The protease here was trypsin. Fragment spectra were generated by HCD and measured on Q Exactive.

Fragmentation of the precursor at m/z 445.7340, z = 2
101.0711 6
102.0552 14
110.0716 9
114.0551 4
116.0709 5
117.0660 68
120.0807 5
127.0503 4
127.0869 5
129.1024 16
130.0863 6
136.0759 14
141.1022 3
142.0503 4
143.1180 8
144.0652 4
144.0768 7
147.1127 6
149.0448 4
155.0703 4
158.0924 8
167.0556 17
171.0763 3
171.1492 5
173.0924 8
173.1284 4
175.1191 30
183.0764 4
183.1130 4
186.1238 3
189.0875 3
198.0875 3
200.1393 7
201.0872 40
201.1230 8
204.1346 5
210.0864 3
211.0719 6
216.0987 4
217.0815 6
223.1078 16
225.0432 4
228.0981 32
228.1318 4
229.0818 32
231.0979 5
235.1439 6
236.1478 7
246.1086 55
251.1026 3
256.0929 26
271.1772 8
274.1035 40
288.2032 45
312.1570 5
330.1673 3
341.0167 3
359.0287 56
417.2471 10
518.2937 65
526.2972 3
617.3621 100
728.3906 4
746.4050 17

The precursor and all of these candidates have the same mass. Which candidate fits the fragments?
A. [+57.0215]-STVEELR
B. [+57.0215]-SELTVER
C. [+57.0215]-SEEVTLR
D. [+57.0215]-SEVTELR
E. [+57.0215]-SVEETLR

D, i.e. [+57.0215]-SEVTELR.

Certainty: 85%
Peak identities: {"y1": 175.1191, "y2": 288.2032, "y3": 417.2471, "y4": 518.2937, "y5": 617.3621, "y6": 746.4050, "b2": 274.1035, "y1-NH3": 158.0924, "y2-NH3": 271.1772, "y6-H2O": 728.3906, "b2-H2O": 256.0929, "a1": 117.0660, "a2": 246.1086, "int VT-CO": 173.1284, "int VT-H2O": 183.1130, "int VT": 201.1230, "int TE": 231.0979, "int EVT-H2O": 312.1570, "int EVT": 330.1673, "imm E": 102.0552}